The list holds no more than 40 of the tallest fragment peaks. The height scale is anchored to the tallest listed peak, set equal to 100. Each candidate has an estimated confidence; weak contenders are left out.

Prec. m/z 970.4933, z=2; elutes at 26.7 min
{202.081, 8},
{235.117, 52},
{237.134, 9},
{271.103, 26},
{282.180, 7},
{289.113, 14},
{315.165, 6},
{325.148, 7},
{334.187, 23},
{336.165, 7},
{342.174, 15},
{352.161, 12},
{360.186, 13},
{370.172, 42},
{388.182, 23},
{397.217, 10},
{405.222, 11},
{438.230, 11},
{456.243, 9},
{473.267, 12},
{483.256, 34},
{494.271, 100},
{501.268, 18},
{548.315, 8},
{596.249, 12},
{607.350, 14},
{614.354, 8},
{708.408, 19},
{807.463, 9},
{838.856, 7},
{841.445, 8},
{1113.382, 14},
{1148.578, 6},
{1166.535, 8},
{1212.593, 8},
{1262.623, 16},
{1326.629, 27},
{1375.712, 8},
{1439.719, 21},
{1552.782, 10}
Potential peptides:
  SGGSVLLNEM[+15.9949]EVTLPHVAA (99%)
Calculated monoisotopic mass: 1938.9721 Da; Mass error: -0.0 ppm; Backbone bonds with an ion: 11 of 18; Protein: Mucin-2 (Muc2, Q80Z19); Residues: 460-478; Protein's organism: Mus musculus; Cleavage: one end was not made by the enzyme
Matched peaks:
397.217	y4
494.271	y5
607.350	y6
708.408	y7
807.463	y8
1212.593	y11
1326.629	y12
1439.719	y13
1552.782	y14
202.081	b3
289.113	b4
388.182	b5
501.268	b6
614.354	b7
1375.712	y13-CH4SO
271.103	b4-H2O
370.172	b5-H2O
483.256	b6-H2O
360.186	a5
473.267	a6
235.117	internal PH
237.134	internal HV
334.187	internal PHV
405.222	internal PHVA

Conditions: Source species: Mus musculus. Sample conditions: strain: C57BL/6N; material: colonic mucus, MUC2 gel band; genotype: wild type. The peptides come from proteins digested with trypsin. Instrument = Q Exactive HF.